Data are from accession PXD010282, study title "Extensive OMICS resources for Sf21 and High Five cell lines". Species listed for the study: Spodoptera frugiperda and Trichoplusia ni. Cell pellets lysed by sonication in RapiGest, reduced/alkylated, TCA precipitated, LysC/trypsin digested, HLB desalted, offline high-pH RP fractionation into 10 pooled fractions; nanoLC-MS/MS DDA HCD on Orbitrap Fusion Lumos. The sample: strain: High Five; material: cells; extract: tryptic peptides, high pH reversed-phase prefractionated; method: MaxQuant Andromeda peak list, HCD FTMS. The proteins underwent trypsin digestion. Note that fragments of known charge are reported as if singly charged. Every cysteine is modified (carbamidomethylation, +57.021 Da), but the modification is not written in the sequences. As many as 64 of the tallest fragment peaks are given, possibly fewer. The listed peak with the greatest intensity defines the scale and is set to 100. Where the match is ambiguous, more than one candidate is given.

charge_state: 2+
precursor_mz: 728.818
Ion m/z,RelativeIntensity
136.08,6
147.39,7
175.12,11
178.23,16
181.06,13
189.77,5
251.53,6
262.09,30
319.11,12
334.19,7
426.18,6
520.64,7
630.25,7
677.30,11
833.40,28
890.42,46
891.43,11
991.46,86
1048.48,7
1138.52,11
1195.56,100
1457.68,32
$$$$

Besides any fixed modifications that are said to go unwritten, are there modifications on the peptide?
Yes. Modification entry: oxidation on M2.

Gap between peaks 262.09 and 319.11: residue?
The gap equals 57.02 and corresponds to glycine (G), which has a residue mass of 57.02.

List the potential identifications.
NM(ox)GFTGGVCVQDR (high, 99%)

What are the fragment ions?
175.12 [y1] | 262.09 [b2] | 319.11 [b3] | 677.30 [y5] | 833.40 [y7] | 890.42 [y8] | 991.46 [y9] | 1138.52 [y10] | 1195.56 [y11]